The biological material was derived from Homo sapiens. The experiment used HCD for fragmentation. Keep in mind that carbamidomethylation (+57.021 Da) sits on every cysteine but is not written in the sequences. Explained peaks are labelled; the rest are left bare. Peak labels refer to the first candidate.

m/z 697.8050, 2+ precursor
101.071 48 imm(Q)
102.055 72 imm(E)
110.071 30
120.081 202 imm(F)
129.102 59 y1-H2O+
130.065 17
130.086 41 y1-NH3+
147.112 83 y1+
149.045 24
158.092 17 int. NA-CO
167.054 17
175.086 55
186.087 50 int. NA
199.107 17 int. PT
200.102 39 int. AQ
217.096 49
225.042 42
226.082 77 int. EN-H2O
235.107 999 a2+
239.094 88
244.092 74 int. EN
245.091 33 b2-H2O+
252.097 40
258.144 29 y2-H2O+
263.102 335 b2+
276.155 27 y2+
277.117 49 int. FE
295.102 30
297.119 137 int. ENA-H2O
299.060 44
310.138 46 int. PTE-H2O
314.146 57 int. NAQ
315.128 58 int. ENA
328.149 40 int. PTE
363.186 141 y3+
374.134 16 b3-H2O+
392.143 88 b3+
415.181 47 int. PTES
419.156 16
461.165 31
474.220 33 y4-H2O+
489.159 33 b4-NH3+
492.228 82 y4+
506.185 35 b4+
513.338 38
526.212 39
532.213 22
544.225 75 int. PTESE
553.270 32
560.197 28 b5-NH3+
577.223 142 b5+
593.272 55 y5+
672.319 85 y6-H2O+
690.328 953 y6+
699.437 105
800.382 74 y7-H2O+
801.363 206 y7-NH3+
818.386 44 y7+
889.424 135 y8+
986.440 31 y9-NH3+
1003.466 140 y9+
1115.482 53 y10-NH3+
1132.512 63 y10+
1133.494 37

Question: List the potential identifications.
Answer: DFENAQPTESEK (high)